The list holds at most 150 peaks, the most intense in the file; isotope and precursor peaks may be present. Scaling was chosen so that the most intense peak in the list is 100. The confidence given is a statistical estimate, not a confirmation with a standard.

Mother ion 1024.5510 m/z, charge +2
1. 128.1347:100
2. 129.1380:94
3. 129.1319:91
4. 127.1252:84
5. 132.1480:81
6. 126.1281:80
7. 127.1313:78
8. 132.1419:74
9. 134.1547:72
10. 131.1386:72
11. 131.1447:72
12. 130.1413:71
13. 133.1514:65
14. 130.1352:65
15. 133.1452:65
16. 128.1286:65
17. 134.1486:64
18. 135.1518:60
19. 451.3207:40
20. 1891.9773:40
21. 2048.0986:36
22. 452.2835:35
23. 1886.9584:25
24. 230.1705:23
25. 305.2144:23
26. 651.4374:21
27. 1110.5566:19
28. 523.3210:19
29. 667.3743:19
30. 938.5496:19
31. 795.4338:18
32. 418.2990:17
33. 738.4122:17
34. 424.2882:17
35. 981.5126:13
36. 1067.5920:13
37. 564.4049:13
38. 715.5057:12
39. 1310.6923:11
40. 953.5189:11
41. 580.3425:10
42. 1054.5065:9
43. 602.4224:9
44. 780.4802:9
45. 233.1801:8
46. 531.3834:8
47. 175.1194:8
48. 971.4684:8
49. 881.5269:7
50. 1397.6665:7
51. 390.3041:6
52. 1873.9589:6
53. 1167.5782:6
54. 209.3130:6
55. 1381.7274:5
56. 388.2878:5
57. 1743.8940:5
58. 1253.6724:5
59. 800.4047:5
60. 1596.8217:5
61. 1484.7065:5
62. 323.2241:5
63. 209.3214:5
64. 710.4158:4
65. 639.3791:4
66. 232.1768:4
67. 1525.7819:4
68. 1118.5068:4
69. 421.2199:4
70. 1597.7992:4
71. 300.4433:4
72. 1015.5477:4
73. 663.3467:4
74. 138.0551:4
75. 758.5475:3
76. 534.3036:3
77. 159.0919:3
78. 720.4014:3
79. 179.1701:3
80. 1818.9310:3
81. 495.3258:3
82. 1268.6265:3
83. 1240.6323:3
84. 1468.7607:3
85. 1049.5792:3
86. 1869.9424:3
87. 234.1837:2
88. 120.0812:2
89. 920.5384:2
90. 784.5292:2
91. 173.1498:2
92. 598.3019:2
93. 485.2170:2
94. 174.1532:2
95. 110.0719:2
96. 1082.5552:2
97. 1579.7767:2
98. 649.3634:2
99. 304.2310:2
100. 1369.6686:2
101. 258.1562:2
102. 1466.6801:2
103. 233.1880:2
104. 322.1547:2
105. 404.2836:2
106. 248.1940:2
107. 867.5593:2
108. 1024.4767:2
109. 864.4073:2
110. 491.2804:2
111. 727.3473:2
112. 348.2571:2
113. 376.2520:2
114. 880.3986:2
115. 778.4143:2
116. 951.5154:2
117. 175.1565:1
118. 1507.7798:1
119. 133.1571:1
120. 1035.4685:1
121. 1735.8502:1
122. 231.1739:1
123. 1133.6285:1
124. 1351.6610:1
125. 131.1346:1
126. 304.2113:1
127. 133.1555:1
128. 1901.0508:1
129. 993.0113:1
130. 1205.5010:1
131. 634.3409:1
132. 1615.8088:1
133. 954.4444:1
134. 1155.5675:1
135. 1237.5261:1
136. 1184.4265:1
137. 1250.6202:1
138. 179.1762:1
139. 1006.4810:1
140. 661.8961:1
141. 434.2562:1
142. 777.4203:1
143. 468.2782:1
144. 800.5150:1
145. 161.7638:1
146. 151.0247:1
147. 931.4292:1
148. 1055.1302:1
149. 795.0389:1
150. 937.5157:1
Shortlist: {"(tmtpro)-FAGSAGWEGTESLK(tmtpro)": 0.99}
Formula: C80[13C]14H144N18[15N]4O28 | Explained intensity: 85% | Bonds covered: 13 of 13 | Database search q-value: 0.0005 | Order not shown by the fragments: none
Ion assignments: 451.3207 = y1; 564.4049 = y2; 651.4374 = y3; 780.4802 = y4; 881.5269 = y5; 938.5496 = y6; 1067.5920 = y7; 534.3036 = y7^2; 1253.6724 = y8; 1310.6923 = y9; 1381.7274 = y10; 1468.7607 = y11; 1525.7819 = y12; 1596.8217 = y13; 452.2835 = b1; 523.3210 = b2; 580.3425 = b3; 667.3743 = b4; 738.4122 = b5; 795.4338 = b6; 981.5126 = b7; 1110.5566 = b8; 1167.5782 = b9; 1268.6265 = b10; 1397.6665 = b11; 1484.7065 = b12; 920.5384 = y6-18; 1049.5792 = y7-18; 1507.7798 = y12-18; 649.3634 = b4-18; 720.4014 = b5-18; 777.4203 = b6-18; 1250.6202 = b10-18; 1466.6801 = b12-18; 1579.7767 = b13-18; 424.2882 = a1; 495.3258 = a2; 639.3791 = a4; 710.4158 = a5; 953.5189 = a7; 1082.5552 = a8; 1240.6323 = a10; 1369.6686 = a11; 1015.5477 = p-18^2; 2048.0986 = p; 120.0812 = imm F; 159.0919 = imm W; 305.2144 = tag ion; 126.1281 = reporter; 127.1252 = reporter; 127.1313 = reporter; 128.1286 = reporter; 128.1347 = reporter; 129.1319 = reporter; 129.1380 = reporter; 130.1352 = reporter; 130.1413 = reporter; 131.1346 = reporter; 131.1386 = reporter; 131.1447 = reporter; 132.1419 = reporter; 132.1480 = reporter; 133.1452 = reporter; 133.1514 = reporter; 133.1555 = reporter; 133.1571 = reporter; 134.1486 = reporter; 134.1547 = reporter; 135.1518 = reporter

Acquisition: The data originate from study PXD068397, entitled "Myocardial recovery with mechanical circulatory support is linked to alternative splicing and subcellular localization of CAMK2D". The sample was prepared from Homo sapiens. Digestion of the proteins employed trypsin. Instrument for these spectra: Q Exactive HF-X. These are deconvoluted peaks, so an ion of higher charge, the precursor included, can appear at its 1+ m/z.